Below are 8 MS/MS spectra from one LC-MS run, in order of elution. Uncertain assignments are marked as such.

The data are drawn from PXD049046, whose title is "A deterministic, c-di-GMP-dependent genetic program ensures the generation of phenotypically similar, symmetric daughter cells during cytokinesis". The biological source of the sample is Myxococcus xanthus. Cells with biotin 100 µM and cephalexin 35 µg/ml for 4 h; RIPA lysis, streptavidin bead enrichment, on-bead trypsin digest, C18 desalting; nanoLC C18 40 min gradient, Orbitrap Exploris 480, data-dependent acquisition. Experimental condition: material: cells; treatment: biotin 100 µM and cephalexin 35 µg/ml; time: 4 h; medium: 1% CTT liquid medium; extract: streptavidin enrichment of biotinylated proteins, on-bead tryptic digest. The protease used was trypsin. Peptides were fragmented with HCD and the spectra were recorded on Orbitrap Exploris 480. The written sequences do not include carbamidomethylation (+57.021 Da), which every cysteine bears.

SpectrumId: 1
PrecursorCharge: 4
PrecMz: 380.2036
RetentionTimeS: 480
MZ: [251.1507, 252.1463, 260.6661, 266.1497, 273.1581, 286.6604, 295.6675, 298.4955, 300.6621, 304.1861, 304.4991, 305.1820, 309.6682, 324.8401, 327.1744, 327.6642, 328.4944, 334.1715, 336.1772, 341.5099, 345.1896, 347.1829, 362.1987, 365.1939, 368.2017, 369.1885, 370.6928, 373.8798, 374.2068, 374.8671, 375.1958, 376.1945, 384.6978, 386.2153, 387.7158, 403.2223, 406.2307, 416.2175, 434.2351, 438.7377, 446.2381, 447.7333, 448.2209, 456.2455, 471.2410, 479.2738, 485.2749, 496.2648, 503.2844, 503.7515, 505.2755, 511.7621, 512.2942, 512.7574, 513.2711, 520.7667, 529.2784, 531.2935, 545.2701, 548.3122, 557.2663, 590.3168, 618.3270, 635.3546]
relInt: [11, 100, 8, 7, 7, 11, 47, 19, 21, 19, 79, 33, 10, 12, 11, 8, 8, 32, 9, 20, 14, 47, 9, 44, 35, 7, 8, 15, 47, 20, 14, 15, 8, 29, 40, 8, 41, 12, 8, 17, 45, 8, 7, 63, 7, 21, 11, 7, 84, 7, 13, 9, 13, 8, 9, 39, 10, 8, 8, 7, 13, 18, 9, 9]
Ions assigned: 386.2153 -> y3 +PNR, 403.2223 -> b8^2, 438.7377 -> b9^2 +A, 368.2017 -> y3-18, 369.1885 -> y3-17, 496.2648 -> y4-18
First choice: AKQAHTAPAAGQPNR
Chance of being right: 60%
Not ruled out: something unlisted, 40%

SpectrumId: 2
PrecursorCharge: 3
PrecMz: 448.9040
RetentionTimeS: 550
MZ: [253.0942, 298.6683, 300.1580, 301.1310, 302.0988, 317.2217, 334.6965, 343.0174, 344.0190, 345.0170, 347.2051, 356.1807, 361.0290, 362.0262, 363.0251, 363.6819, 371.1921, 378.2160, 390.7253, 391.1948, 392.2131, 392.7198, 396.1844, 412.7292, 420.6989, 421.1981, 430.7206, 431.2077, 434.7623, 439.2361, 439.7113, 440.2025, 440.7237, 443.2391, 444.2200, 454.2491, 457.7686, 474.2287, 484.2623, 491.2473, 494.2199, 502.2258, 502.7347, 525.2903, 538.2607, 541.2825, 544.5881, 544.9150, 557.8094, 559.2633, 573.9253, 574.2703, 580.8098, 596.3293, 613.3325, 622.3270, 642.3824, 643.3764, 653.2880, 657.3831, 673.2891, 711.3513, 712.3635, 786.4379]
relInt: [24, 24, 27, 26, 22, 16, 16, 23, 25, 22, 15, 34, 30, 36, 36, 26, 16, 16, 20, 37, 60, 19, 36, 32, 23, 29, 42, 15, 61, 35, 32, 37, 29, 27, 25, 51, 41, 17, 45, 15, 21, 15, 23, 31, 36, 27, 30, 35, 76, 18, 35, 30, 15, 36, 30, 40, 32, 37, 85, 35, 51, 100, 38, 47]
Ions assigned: 317.2217 -> y3 +AVK, 657.3831 -> y7, 786.4379 -> y8 +E, 457.7686 -> y9^2 +K, 557.8094 -> y11^2 +AE, 622.3270 -> y12^2 +E, 559.2633 -> b5, 613.3325 -> y12-18^2
First choice: TEAEKESGPVAVK
Chance of being right: 90%
Not ruled out: none
Formula: C57H97N15O22; Organism: Myxococcus xanthus

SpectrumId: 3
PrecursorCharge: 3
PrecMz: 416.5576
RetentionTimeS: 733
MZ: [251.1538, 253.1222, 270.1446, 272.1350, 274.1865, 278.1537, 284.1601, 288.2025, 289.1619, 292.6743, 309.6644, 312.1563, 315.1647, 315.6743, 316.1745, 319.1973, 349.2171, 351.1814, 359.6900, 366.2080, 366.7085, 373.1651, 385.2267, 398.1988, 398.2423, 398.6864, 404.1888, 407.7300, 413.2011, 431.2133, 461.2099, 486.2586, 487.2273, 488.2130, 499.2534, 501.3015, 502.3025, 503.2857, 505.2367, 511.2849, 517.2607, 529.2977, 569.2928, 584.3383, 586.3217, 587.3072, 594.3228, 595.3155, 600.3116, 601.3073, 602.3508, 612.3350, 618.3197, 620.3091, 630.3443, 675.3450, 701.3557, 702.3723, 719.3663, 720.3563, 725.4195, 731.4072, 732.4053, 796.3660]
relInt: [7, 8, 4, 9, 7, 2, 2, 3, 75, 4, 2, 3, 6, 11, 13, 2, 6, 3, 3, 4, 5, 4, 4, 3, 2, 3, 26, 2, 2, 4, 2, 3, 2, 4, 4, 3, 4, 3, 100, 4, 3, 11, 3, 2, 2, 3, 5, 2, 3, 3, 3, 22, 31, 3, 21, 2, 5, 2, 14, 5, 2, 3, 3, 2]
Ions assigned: 289.1619 -> y2 +NR, 404.1888 -> y3 +D, 505.2367 -> y4 +T, 253.1222 -> y4^2, 618.3197 -> y5 +I, 309.6644 -> y5^2, 719.3663 -> y6 +T, 315.1647 -> b3 +AKD, 529.2977 -> b5 +TL, 630.3443 -> b6 +T, 315.6743 -> b6^2, 272.1350 -> y2-17, 487.2273 -> y4-18, 488.2130 -> y4-17, 600.3116 -> y5-18, 701.3557 -> y6-18, 351.1814 -> y6-18^2, 398.1988 -> b4-18, 511.2849 -> b5-18, 612.3350 -> b6-18, 725.4195 -> b7-18, 501.3015 -> a5, 602.3508 -> a6, 431.2133 -> int DTLT
First choice: AKDTLTITDNR
Chance of being right: 99%
Not ruled out: none
Formula: C51H90N16O20

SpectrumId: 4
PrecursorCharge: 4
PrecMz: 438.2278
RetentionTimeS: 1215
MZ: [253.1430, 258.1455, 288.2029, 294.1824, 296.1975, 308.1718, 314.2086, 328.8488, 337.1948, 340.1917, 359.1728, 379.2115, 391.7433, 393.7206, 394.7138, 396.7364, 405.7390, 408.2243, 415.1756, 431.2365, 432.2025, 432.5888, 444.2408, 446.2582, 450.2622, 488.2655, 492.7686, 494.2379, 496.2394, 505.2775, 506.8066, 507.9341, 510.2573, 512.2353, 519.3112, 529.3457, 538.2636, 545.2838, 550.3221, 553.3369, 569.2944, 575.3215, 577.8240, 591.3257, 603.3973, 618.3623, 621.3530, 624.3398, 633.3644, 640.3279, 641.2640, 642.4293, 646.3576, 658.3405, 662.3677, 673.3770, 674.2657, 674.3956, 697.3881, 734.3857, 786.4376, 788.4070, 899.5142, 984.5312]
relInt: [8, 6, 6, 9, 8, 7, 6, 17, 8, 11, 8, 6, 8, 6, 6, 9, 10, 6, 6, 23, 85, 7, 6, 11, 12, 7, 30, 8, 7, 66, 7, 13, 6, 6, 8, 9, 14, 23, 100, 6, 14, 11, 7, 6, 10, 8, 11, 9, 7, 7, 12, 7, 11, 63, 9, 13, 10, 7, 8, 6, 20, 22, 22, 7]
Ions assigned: 432.2025 -> y3 +PCR, 545.2838 -> y4 +L, 673.3770 -> y5 +K, 337.1948 -> y5^2, 788.4070 -> y6 +D, 394.7138 -> y6^2, 444.2408 -> y7^2 +V, 984.5312 -> y8 +P, 492.7686 -> y8^2, 328.8488 -> y8^3, 577.8240 -> y10^2 +GL, 646.3576 -> y11^2 +H, 431.2365 -> y11^3, 507.9341 -> y13^3 +TE, 415.1756 -> y3-17, 308.1718 -> int HGL, 553.3369 -> int PVDKL
First choice: DLTEHGLPVDKLPCR
Chance of being right: 99%
Not ruled out: none
Formula: C75H124N22O24S; Organism: Myxococcus xanthus

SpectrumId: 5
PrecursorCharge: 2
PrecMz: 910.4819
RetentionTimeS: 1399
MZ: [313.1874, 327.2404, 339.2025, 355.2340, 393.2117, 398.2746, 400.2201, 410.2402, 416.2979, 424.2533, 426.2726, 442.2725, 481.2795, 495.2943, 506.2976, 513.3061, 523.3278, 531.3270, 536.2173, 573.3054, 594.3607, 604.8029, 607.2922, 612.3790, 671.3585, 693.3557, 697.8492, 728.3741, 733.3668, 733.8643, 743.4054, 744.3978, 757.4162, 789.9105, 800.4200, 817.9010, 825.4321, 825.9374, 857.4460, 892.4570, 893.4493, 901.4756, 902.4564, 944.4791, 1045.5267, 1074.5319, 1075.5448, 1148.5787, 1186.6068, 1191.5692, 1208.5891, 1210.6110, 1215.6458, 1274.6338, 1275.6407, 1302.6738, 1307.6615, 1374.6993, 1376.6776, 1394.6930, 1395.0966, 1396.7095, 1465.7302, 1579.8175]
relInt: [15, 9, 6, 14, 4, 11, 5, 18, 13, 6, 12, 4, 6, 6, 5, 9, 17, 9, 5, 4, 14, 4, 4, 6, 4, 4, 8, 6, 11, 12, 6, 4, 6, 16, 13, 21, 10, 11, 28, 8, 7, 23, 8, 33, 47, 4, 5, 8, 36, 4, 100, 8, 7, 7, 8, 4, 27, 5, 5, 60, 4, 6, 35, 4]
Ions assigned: 416.2979 -> y3 +LKR, 531.3270 -> y4 +D, 743.4054 -> y6 +PD, 800.4200 -> y7 +G, 857.4460 -> y8 +G, 944.4791 -> y9 +S, 1045.5267 -> y10 +T, 1208.5891 -> y11 +Y, 604.8029 -> y11^2, 1307.6615 -> y12 +V, 1394.6930 -> y13 +S, 697.8492 -> y13^2, 1465.7302 -> y14 +A, 733.3668 -> y14^2, 789.9105 -> y15^2 +L, 825.4321 -> y16^2 +A, 355.2340 -> b4, 426.2726 -> b5 +A, 513.3061 -> b6 +S, 612.3790 -> b7 +V, 1191.5692 -> y11-17, 1376.6776 -> y13-18, 495.2943 -> b6-18, 594.3607 -> b7-18, 757.4162 -> b8-18, 327.2404 -> a4, 398.2746 -> a5, 901.4756 -> prec-18^2, 733.8643 -> y14^2 iso1, 825.9374 -> y16^2 iso1
First choice: GLALASVYTSGGPDDLKR
Chance of being right: 99%
Not ruled out: none
Formula: C79H130N22O27; Organism: Myxococcus xanthus

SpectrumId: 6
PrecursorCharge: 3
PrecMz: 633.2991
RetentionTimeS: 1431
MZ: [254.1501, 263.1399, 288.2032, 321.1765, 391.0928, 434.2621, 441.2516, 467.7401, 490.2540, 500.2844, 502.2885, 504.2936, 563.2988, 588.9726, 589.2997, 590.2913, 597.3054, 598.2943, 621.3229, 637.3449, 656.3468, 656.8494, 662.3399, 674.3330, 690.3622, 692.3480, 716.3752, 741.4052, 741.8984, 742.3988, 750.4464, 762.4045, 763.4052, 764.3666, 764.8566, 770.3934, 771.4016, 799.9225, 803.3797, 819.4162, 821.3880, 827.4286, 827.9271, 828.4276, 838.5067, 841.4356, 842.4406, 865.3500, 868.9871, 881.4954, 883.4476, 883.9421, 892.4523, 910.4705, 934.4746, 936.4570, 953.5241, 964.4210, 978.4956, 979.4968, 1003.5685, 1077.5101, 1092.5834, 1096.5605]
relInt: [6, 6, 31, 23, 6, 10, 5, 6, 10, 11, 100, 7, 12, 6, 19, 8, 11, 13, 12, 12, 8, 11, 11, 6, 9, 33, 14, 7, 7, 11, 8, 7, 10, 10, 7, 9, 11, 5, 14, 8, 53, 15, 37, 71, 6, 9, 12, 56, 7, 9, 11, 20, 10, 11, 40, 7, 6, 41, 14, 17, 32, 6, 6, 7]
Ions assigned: 321.1765 -> y3 +SSK, 434.2621 -> y4 +L, 563.2988 -> y5 +E, 692.3480 -> y6 +E, 821.3880 -> y7 +E, 934.4746 -> y8 +L, 467.7401 -> y8^2, 590.2913 -> b5, 865.3500 -> b7 +CD, 964.4210 -> b8 +V, 1077.5101 -> b9 +L, 674.3330 -> y6-18, 803.3797 -> y7-18, 391.0928 -> int DCD
First choice: KFAQDCDVLEEELSSK
Chance of being right: 99%
Not ruled out: none
Formula: C80H128N20O31S

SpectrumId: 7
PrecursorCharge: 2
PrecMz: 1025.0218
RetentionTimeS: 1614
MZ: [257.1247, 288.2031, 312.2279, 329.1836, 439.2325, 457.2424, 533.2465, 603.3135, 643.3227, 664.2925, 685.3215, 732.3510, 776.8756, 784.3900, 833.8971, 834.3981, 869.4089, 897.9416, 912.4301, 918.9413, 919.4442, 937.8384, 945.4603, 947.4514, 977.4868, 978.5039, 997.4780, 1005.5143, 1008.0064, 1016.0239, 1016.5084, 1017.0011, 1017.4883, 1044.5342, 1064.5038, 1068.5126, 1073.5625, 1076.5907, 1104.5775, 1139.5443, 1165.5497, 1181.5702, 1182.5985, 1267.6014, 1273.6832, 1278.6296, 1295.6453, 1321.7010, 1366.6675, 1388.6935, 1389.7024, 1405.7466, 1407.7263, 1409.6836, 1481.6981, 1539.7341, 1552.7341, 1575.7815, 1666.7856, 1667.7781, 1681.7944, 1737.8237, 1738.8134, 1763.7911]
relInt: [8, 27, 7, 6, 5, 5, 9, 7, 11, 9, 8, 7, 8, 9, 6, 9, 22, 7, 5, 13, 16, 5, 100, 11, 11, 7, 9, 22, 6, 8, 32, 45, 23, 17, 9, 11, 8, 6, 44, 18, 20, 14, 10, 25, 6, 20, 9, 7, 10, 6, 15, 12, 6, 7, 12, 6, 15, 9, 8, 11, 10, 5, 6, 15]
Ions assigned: 533.2465 -> y4, 664.2925 -> y5 +M, 945.4603 -> y8 +PAL, 1044.5342 -> y9 +V, 1181.5702 -> y10 +H, 1295.6453 -> y11 +N, 1409.6836 -> y12 +N, 1666.7856 -> y15 +GAE, 833.8971 -> y15^2, 1737.8237 -> y16 +A, 869.4089 -> y16^2, 918.9413 -> y17^2 +V, 312.2279 -> b3 +VIV, 1005.5143 -> b10, 1104.5775 -> b11 +V, 1278.6296 -> y11-17, 1076.5907 -> a11, 1016.0239 -> prec-18^2, 1016.5084 -> prec-17^2, 834.3981 -> y15^2 iso1, 919.4442 -> y17^2 iso1, 1017.0011 -> prec-17^2 iso1, 1667.7781 -> y15 iso1, 1738.8134 -> y16 iso1
First choice: VIVAGAENNHVPALMGWDR
Chance of being right: 99%
Not ruled out: none
Formula: C90H141N27O26S

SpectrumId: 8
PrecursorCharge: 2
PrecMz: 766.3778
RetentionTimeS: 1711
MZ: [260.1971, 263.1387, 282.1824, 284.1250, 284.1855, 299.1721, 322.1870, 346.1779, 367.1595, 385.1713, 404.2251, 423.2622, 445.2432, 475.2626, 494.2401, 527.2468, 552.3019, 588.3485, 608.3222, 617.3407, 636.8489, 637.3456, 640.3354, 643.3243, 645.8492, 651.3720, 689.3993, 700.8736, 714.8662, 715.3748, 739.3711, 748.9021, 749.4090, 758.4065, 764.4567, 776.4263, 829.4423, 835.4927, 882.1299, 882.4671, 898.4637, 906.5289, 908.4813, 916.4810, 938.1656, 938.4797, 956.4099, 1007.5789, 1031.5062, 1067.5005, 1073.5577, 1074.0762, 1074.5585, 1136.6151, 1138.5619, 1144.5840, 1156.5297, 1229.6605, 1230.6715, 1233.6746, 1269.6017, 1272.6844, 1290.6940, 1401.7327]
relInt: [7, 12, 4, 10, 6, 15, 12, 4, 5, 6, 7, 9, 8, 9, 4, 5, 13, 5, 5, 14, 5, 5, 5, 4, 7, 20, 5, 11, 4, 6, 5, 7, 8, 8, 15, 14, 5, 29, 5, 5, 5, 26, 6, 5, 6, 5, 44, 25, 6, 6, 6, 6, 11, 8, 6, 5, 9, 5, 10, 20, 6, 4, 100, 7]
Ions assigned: 322.1870 -> y2 +FR, 494.2401 -> y4 +GD, 956.4099 -> y8, 1156.5297 -> y10 +SL, 1269.6017 -> y11 +L, 263.1387 -> b2 +VY, 445.2432 -> b4-18
First choice: VYLSLPSYDGDFR
Chance of being right: 90%
Not ruled out: none
Formula: C71H102N16O22; Organism: Myxococcus xanthus
Probable co-eluting peptide: LQGPETAAIVEYIK, charge 2, m/z 766.42; its peaks: 260.1971 -> y2, 299.1721 -> b3, 423.2622 -> y3, 552.3019 -> y4, 651.3720 -> y5, 764.4567 -> y6, 835.4927 -> y7, 906.5289 -> y8, 1007.5789 -> y9, 1136.6151 -> y10, 1233.6746 -> y11, 1290.6940 -> y12